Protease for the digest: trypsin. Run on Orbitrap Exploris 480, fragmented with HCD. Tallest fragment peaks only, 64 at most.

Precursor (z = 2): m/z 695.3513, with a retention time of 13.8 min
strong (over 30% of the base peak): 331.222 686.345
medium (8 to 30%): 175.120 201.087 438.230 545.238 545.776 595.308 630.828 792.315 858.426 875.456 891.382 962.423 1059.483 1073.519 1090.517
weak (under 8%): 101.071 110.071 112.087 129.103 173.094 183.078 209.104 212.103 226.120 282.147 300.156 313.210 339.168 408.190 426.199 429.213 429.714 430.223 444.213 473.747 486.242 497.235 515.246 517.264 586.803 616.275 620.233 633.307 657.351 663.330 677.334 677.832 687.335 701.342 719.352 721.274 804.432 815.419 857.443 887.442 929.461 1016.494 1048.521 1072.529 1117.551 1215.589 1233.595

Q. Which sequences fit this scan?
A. EAVGSAPQFGDRR (99%)

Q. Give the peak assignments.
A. parent-18^2+ (686.345) | y2 (331.222) | y12^2+ (630.828) | y7-17 (858.426) | int. PQFGD (545.238) | y7^2+ (438.230) | y1 (175.120) | b2 (201.087) | y10-17 (1073.519) | y11^2+ (595.308) | y7 (875.456) | b11 (1059.483) | y10^2+ (545.776) | y2-18 (313.210) | y7-17^2+ (429.714) | a2 (173.094) | y7-18 (857.443) | y8^2+ (473.747) | immonium R-17 (112.087) | b12 (1215.589) | y8-17 (929.461) | y9-17 (1016.494) | b6-18 (497.235) | b9 (887.442) | b3-18 (282.147) | b5-18 (426.199) | b6 (515.246) | y9^2+ (517.264) | y10-18 (1072.529) | b3 (300.156) | y4-17 (486.242) | b2-18 (183.078) | int. PQ (226.120) | b5 (444.213) | y5-17 (633.307) | int. PQFGDR (701.342) | b4-18 (339.168) | immonium Q (101.071) | y11-17^2+ (586.803)

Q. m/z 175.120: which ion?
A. For m/z 175.120, the assignment is y1: the last residue (R), charge 1+.

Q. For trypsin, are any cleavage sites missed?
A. The sequence shows 1: after R12.

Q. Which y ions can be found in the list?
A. y1, y2, y7, y8, y9, y10, y11 and y12.

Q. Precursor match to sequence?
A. The calculated m/z is 695.3471, so the error is +6.0 ppm.